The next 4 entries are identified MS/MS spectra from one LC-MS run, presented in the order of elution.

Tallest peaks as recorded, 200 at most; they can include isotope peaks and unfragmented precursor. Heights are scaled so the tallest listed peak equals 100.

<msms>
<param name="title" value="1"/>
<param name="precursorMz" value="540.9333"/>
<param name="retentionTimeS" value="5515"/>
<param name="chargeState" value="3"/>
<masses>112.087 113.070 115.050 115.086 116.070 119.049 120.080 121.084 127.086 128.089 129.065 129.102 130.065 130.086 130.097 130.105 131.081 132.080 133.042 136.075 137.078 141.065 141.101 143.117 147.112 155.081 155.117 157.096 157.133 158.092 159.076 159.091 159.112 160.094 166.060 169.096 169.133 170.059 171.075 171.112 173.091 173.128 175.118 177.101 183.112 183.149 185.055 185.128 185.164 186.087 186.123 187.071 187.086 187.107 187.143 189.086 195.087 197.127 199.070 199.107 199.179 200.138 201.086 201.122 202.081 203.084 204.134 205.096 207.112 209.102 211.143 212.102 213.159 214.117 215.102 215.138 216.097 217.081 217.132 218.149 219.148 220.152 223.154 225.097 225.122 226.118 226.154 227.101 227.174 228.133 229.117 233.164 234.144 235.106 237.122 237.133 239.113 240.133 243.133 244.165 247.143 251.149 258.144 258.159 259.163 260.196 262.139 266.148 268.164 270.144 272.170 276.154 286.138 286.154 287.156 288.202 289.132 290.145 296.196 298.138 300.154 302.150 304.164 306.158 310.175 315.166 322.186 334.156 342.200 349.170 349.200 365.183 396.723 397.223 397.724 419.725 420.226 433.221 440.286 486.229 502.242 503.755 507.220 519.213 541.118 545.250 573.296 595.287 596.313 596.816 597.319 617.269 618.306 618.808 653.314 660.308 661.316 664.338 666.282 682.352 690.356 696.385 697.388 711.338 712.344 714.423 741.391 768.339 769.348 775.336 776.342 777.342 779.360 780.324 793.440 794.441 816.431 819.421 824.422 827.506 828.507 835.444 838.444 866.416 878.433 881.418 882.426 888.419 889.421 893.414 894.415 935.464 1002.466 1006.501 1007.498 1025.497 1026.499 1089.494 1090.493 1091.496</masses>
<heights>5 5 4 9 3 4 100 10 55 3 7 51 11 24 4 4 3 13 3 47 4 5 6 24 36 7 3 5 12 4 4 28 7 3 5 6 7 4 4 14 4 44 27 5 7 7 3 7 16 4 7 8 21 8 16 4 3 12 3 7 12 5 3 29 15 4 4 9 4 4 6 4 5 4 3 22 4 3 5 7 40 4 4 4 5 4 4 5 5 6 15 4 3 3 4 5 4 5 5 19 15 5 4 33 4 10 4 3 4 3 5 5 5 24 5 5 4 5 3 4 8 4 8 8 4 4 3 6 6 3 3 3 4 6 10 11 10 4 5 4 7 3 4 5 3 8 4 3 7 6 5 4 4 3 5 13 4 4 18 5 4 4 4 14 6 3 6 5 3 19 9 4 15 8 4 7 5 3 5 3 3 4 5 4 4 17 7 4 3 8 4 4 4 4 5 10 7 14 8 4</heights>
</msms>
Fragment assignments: 147.112 = y1, 218.149 = y2, 365.183 = y3, 502.242 = y4, 302.150 = y5²⁺, 660.308 = y6, 775.336 = y7, 888.419 = y8, 1002.466 = y9, 1089.494 = y10, 545.250 = y10²⁺, 286.154 = b2, 433.221 = b3, 129.102 = y1-H2O, 130.086 = y1-NH3, 200.138 = y2-H2O, 201.122 = y2-NH3, 596.313 = y6-CH4SO, 711.338 = y7-CH4SO, 824.422 = y8-CH4SO, 1025.497 = y10-CH4SO, 258.159 = a2, 286.138 = int(IDG), 315.166 = int(SNI), 120.080 = Imm-F, 159.091 = Imm-W, 121.084 = Imm-F+i, 160.094 = Imm-W+i, 259.163 = a2+i, 287.156 = b2+i, 597.319 = y6-CH4SO+i, 661.316 = y6+i, 712.344 = y7-CH4SO+i, 776.342 = y7+i, 777.342 = y7+2i, 889.421 = y8+i, 1026.499 = y10-CH4SO+i, 1090.493 = y10+i, 1091.496 = y10+2i
Top hit: VWFVSNIDGTHM(ox)AK (confidence 0.99)
Formula: C73H109N19O21S
Monoisotopic mass: 1619.7766 Da
Explained intensity: 31%
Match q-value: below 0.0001
Precursor neutral mass: 1619.778 Da
Residues whose order the peaks leave open: V1-W2

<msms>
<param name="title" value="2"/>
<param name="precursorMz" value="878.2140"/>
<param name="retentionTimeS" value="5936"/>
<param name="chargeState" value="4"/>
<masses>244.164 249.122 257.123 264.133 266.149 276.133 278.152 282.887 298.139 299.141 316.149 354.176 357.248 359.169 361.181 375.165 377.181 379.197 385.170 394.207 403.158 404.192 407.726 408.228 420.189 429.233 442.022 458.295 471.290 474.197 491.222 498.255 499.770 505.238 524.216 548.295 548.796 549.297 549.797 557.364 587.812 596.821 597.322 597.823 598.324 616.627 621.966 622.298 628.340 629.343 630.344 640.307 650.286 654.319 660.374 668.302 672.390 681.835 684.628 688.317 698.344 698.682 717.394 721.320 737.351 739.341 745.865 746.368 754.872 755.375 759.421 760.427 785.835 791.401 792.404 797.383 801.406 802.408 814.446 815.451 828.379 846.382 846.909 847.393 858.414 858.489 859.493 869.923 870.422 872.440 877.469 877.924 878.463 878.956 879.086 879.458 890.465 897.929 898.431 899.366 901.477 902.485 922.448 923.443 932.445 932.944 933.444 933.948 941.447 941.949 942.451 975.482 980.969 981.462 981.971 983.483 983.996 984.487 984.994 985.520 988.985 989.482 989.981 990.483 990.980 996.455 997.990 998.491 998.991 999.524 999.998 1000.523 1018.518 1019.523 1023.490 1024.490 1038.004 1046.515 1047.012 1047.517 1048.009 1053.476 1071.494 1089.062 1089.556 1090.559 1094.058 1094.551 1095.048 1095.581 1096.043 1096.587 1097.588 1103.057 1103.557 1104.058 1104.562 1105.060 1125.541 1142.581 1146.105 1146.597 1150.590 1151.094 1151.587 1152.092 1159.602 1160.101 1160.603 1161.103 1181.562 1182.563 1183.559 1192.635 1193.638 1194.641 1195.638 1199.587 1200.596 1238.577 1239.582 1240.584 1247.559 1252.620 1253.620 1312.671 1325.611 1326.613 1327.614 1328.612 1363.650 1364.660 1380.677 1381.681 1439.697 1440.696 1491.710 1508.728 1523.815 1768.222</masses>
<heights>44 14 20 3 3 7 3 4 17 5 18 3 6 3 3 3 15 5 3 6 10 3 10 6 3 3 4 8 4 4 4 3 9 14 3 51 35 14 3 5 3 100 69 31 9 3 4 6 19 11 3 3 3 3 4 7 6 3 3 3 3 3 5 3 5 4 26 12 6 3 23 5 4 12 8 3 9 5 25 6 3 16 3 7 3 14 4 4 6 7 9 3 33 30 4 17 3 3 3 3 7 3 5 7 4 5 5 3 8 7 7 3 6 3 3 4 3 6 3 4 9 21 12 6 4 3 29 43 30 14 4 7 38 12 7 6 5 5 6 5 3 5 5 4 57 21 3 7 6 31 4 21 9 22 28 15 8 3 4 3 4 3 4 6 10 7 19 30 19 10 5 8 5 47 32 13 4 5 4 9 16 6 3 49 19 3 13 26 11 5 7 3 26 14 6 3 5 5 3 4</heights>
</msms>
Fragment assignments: 278.152 = y2, 379.197 = y3, 660.374 = y6, 717.394 = y7, 814.446 = y8, 407.726 = y8²⁺, 901.477 = y9, 499.770 = y10²⁺, 1095.581 = y11, 548.295 = y11²⁺, 1192.635 = y12, 596.821 = y12²⁺, 858.489 = y17²⁺, 688.317 = b7, 846.382 = b9, 1071.494 = b11, 1199.587 = b12, 897.929 = b17²⁺, 941.447 = b18²⁺, 997.990 = b19²⁺, 1046.515 = b20²⁺, 1103.057 = b21²⁺, 1159.602 = b22²⁺, 587.812 = y12-H2O²⁺, 828.379 = b9-H2O, 1053.476 = b11-H2O, 1182.563 = b12-NH3, 640.307 = b13-NH3²⁺, 932.445 = b18-H2O²⁺, 988.985 = b19-H2O²⁺, 989.482 = b19-NH3²⁺, 1038.004 = b20-NH3²⁺, 1094.058 = b21-H2O²⁺, 1094.551 = b21-NH3²⁺, 1150.590 = b22-H2O²⁺, 354.176 = int(PQQ), 408.228 = y8²⁺+i, 548.796 = y11²⁺+i, 549.297 = y11²⁺+2i, 549.797 = y11²⁺+3i, 597.322 = y12²⁺+i, 597.823 = y12²⁺+2i, 598.324 = y12²⁺+3i, 815.451 = y8+i, 847.393 = b9+i, 898.431 = b17²⁺+i, 902.485 = y9+i, 932.944 = b18-H2O²⁺+i, 933.444 = b18-H2O²⁺+2i, 933.948 = b18-H2O²⁺+3i, 941.949 = b18²⁺+i, 942.451 = b18²⁺+2i, 989.981 = b19-NH3²⁺+i, 990.483 = b19-NH3²⁺+2i, 990.980 = b19-NH3²⁺+3i, 998.491 = b19²⁺+i, 998.991 = b19²⁺+2i, 1047.012 = b20²⁺+i, 1047.517 = b20²⁺+2i, 1095.048 = b21-NH3²⁺+i, 1096.587 = y11+i, 1097.588 = y11+2i, 1103.557 = b21²⁺+i, 1104.058 = b21²⁺+2i, 1104.562 = b21²⁺+3i, 1151.094 = b22-H2O²⁺+i, 1151.587 = b22-H2O²⁺+2i, 1152.092 = b22-H2O²⁺+3i, 1160.101 = b22²⁺+i, 1160.603 = b22²⁺+2i, 1161.103 = b22²⁺+3i, 1183.559 = b12-NH3+i, 1193.638 = y12+i, 1194.641 = y12+2i, 1195.638 = y12+3i, 1200.596 = b12+i
Top hit: GPNQGPHGTPQKPQQNQSLPIIPPPSPGPALTMK (confidence 0.99)
Formula: C155H249N45O46S
Monoisotopic mass: 3508.8249 Da
Explained intensity: 50%
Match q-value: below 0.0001
Precursor neutral mass: 3508.827 Da
Residues whose order the peaks leave open: G1-H7, G8-T9, P10-Q11, P13-Q17, P29-L31, M33-K34
Likely also present: TFQQYAC(cam)VSDVTLPK [z=2] - 244.164 = y2, 249.122 = b2, 357.248 = y3, 377.181 = b3, 458.295 = y4, 505.238 = b4, 557.364 = y5, 668.302 = b5, 672.390 = y6, 739.341 = b6, 759.421 = y7, 899.366 = b7, 1018.518 = y9, 1089.556 = y10, 1252.620 = y11, 1380.677 = y12, 1508.728 = y13

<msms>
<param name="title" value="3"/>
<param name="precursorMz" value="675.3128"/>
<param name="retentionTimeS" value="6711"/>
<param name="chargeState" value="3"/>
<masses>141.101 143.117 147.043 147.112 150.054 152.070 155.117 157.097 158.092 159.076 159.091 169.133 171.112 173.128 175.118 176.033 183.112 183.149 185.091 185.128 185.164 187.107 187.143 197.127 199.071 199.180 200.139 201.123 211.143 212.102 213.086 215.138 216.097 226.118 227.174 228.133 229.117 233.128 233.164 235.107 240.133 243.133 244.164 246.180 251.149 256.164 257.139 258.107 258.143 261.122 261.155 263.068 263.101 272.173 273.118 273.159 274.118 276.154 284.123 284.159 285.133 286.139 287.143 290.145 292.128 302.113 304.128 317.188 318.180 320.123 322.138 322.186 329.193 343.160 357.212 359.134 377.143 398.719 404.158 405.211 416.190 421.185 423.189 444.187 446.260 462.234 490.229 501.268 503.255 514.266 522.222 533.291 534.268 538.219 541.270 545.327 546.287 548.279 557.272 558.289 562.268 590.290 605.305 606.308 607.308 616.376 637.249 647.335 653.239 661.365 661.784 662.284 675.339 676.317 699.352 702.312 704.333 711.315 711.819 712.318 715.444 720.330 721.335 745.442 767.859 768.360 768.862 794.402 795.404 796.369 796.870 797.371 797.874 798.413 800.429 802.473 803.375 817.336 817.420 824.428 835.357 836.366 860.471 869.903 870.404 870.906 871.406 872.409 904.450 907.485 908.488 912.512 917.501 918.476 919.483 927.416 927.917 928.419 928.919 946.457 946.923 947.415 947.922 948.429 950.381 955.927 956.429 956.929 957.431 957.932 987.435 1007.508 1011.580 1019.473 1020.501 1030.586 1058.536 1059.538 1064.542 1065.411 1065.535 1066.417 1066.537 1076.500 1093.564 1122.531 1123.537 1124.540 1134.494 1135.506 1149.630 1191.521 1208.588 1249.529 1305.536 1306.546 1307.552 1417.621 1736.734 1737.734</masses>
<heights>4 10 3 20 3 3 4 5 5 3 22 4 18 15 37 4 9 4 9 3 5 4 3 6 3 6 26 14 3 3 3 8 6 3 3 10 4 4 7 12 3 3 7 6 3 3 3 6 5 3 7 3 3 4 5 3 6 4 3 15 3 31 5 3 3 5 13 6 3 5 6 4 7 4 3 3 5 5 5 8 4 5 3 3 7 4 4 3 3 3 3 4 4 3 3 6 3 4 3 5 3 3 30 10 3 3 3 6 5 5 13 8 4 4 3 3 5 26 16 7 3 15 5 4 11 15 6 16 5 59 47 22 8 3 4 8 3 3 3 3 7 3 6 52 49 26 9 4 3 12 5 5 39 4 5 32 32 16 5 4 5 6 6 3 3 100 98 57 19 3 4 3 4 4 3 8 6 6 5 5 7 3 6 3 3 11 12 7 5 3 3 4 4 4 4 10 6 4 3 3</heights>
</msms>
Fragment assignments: 175.118 = y1, 290.145 = y2, 421.185 = y3, 534.268 = y4, 605.305 = y5, 720.330 = y6, 835.357 = y7, 950.381 = y8, 1065.411 = y9, 661.784 = y11²⁺, 711.315 = y12²⁺, 767.859 = y13²⁺, 796.369 = y14²⁺, 869.903 = y15²⁺, 927.416 = y16²⁺, 955.927 = y17²⁺, 171.112 = b2, 286.139 = b3, 490.229 = b5, 158.092 = y1-NH3, 273.118 = y2-NH3, 404.158 = y3-NH3, 1305.536 = y11-NH3, 946.923 = y17-H2O²⁺, 143.117 = a2, 258.143 = a3, 462.234 = a5, 173.128 = int(VT-CO), 183.112 = int(VT-H2O), 185.128 = int(AL), 201.123 = int(VT), 235.107 = int(DF-CO), 263.101 = int(DF), 318.180 = int(FGL), 320.123 = int(GDF), 377.143 = int(GDFG), 287.143 = b3+i, 606.308 = y5+i, 607.308 = y5+2i, 662.284 = y11²⁺+i, 711.819 = y12²⁺+i, 712.318 = y12²⁺+2i, 721.335 = y6+i, 768.360 = y13²⁺+i, 768.862 = y13²⁺+2i, 796.870 = y14²⁺+i, 797.371 = y14²⁺+2i, 797.874 = y14²⁺+3i, 836.366 = y7+i, 870.404 = y15²⁺+i, 870.906 = y15²⁺+2i, 871.406 = y15²⁺+3i, 927.917 = y16²⁺+i, 928.419 = y16²⁺+2i, 928.919 = y16²⁺+3i, 956.429 = y17²⁺+i, 956.929 = y17²⁺+2i, 957.431 = y17²⁺+3i, 1066.417 = y9+i
Top hit: IGDFGLVTRDDDDALMDR (confidence 0.90)
Formula: C84H134N24O32S
Monoisotopic mass: 2022.9317 Da
Explained intensity: 58%
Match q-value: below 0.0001
Precursor neutral mass: 2022.917 Da
Residues whose order the peaks leave open: T8-R9

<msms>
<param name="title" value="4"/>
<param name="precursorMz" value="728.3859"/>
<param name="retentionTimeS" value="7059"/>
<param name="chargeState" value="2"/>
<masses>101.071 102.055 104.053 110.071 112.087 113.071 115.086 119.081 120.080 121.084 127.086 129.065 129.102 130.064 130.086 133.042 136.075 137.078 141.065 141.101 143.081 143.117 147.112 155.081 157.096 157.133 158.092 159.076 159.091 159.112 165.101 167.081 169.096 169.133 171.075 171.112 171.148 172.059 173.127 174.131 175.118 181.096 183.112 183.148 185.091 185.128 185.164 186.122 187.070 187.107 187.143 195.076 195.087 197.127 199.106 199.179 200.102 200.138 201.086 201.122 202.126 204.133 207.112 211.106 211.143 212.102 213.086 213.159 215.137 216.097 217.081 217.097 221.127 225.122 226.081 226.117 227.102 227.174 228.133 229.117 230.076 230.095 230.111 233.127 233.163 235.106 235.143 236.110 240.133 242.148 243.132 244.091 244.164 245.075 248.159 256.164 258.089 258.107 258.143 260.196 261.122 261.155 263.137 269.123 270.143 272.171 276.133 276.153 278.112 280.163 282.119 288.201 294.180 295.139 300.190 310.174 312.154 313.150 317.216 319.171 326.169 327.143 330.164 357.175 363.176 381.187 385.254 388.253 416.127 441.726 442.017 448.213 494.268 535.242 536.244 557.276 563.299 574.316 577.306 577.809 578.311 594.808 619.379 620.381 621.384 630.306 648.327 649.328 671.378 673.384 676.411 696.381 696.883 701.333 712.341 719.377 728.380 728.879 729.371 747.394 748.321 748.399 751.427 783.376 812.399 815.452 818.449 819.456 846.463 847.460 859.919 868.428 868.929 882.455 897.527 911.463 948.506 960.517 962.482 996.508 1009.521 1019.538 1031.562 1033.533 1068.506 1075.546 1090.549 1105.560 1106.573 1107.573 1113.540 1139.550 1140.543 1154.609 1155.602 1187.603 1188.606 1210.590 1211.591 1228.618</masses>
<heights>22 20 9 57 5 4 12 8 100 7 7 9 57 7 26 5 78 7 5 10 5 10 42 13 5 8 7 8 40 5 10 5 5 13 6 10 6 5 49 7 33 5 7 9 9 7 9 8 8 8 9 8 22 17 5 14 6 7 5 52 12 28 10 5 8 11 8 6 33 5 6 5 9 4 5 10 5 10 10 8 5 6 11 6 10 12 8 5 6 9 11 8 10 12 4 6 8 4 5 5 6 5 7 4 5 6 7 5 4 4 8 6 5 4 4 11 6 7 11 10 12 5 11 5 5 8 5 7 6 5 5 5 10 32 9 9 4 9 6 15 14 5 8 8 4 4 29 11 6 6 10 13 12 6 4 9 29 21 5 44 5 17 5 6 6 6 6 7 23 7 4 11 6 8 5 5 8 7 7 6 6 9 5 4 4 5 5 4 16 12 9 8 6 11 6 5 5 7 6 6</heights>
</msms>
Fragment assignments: 147.112 = y1, 204.133 = y2, 317.216 = y3, 388.253 = y4, 574.316 = y6, 673.384 = y7, 815.452 = y9, 962.482 = y10, 195.087 = b2, 282.119 = b3, 381.187 = b4, 494.268 = b5, 712.341 = b7, 783.376 = b8, 441.726 = b9²⁺, 1068.506 = b11, 1139.550 = b12, 129.102 = y1-H2O, 130.086 = y1-NH3, 186.122 = y2-H2O, 187.107 = y2-NH3, 300.190 = y3-NH3, 363.176 = b4-H2O, 577.306 = b6-CH4SO, 818.449 = b9-CH4SO, 1075.546 = b12-CH4SO, 696.381 = p-CH4SO²⁺, 719.377 = p-H2O²⁺, 728.380 = p²⁺, 102.055 = Imm-E, 104.053 = Imm-M, 110.071 = Imm-H, 696.883 = p-CH4SO²⁺+i, 728.879 = p²⁺+i
Top hit: HGSVIM(ox)AAVGEAIGK (confidence 0.99)
Formula: C62H106N18O20S
Monoisotopic mass: 1454.7551 Da
Explained intensity: 23%
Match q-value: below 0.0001
Precursor neutral mass: 1454.757 Da
Residues whose order the peaks leave open: H1-G2, G10-E11

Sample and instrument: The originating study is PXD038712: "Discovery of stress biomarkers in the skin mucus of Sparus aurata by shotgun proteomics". The specimen is from Sparus aurata. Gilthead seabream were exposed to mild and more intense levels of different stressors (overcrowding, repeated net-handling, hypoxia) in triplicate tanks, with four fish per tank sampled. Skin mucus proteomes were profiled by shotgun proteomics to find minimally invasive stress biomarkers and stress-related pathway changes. Sample conditions: material: skin mucus; treatment: hypoxia. Enzyme: trypsin. These spectra were measured on Q Exactive.